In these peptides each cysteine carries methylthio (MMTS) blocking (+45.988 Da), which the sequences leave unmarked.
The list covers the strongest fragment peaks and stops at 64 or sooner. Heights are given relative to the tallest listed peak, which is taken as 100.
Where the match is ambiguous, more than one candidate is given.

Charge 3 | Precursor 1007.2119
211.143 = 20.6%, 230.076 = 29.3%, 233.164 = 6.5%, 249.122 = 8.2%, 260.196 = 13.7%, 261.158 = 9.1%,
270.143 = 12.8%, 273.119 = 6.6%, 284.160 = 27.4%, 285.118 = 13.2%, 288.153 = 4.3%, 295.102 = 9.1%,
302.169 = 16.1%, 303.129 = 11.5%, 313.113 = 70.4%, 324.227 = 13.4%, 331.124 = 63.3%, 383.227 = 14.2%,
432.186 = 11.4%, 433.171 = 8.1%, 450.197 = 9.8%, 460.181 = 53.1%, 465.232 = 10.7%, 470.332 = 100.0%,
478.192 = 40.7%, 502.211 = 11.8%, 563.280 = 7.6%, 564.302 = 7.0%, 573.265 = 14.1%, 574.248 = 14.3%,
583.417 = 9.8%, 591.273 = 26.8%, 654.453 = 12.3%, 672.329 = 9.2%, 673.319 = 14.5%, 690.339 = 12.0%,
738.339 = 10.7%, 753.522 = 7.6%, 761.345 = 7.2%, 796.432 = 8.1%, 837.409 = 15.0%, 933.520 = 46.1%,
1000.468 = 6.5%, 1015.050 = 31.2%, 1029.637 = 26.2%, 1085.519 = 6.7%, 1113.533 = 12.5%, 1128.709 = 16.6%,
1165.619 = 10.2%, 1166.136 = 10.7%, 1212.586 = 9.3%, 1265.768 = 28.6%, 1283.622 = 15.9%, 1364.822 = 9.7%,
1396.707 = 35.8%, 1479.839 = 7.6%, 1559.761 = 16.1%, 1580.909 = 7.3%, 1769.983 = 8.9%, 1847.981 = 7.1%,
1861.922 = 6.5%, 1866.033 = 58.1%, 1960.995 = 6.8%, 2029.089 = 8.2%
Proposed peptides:
1. DNTFIVSTLYPTSTDVHVFEVALPLIK (0.90)
Molecular formula: C141H219N31O42; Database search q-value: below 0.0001; Observed mass: 3018.614 Da; Order not fixed by the main ion series: D1-N2, S7-L9, P11-S13, F19-E20, P24-L25, I26-K27
Labelled peaks: 470.332 (y4), 313.113 (b3-H2O), 331.124 (b3), 1866.033 (y17), 460.181 (b4-H2O), 933.520 (y17++), 478.192 (b4), 1015.050 (y18++), 230.076 (b2), 1265.768 (y11), 284.160 (int STL-H2O), 591.273 (b5), 1029.637 (y9), 211.143 (int LP), 1128.709 (y10), 302.169 (int STL), 673.319 (b6-NH3), 574.248 (b5-NH3), 573.265 (b5-H2O), 260.196 (y2), 324.227 (int LPL), 270.143 (int VST-H2O), 654.453 (y6), 690.339 (b6), 502.211 (int PTSTD), 303.129 (a3), 465.232 (int STLY), 1165.619 (y21++), 450.197 (a4), 583.417 (y5), 1364.822 (y12), 672.329 (b6-H2O), 261.158 (int FI), 2029.089 (y18), 249.122 (int TF), 753.522 (y7), 1479.839 (y13), 563.280 (a5), 1580.909 (y14), 233.164 (int FI-CO), 288.153 (int VST)

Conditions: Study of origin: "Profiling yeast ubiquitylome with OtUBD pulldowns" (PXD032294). Species of origin: Saccharomyces cerevisiae. Recorded for this sample: material: whole cell lysate, affinity pulldown eluate; medium: YPD; time: mid-exponential phase. Proteolysis: trypsin. MS/MS acquired on Q Exactive.